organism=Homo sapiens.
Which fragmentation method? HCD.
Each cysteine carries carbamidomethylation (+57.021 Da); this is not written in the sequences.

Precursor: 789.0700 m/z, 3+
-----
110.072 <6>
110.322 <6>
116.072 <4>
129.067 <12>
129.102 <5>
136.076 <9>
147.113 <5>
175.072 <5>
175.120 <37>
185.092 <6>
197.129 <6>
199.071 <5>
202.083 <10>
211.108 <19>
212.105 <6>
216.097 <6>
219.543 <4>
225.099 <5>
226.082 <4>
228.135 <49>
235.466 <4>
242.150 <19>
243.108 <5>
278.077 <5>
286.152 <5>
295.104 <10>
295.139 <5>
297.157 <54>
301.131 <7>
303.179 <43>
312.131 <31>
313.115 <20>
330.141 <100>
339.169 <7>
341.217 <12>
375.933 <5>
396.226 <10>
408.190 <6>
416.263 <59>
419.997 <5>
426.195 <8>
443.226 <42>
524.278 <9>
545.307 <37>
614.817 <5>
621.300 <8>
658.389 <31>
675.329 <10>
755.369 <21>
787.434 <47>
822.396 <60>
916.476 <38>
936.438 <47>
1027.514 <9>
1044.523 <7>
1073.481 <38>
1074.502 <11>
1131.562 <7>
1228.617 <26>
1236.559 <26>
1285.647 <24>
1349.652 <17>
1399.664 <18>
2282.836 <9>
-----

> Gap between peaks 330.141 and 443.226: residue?
gap=113.085; residue=leucine or isoleucine (L/I); residue mass=113.084

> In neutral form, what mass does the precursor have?
Using (m/z − 1.00728) × 3, the mass is 2364.188 Da.

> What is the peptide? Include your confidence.
NSQLPAQVQNGPSQEELEIQR (fairly confident, 90%)

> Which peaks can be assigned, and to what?
175.120 y1; 185.092 int PS; 202.083 b2; 216.097 int SQ; 228.135 int QV; 242.150 int QL; 243.108 int QN; 286.152 y2-NH3; 297.157 int PAQ; 303.179 y2; 312.131 b3-H2O; 313.115 b3-NH3; 330.141 b3; 396.226 int PAQV; 416.263 y3; 426.195 b4-NH3; 443.226 b4; 545.307 y4; 614.817 y10++; 658.389 y5; 755.369 y13-H2O++; 787.434 y6; 916.476 y7; 1027.514 y8-NH3; 1131.562 y9; 1228.617 y10; 1285.647 y11

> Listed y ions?
y1, y2, y3, y4, y5, y6, y7, y9, y10 and y11.